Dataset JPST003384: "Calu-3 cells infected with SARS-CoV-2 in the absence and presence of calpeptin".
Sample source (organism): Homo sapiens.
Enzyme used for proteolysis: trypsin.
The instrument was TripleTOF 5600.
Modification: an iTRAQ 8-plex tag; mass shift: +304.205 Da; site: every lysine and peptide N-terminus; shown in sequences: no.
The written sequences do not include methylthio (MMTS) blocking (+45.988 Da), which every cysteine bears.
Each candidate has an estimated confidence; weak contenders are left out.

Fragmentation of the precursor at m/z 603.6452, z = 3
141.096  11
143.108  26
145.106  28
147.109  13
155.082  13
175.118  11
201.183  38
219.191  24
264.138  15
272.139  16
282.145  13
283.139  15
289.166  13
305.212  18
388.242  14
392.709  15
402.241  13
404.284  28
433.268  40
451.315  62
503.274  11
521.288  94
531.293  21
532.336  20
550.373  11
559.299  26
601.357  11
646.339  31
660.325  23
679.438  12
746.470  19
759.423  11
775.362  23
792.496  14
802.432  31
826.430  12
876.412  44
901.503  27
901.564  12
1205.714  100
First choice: TDPTTLTDEEINR (confidence 99%)
Calculated mass: 1807.9106 Da
Share of listed intensity explained: 33%
Backbone bonds with an ion: 8 of 12
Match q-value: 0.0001
Protein match: C-1-tetrahydrofolate synthase, cytoplasmic (MTHFD1, P11586)
Peaks accounted for: 175.118 [y1], 272.139 [y2-NH3], 289.166 [y2], 305.212 [cleaved tag], 402.241 [y3], 503.274 [b2-H2O], 521.288 [b2], 531.293 [y4], 660.325 [y5], 775.362 [y6], 802.432 [b5-H2O], 876.412 [y7]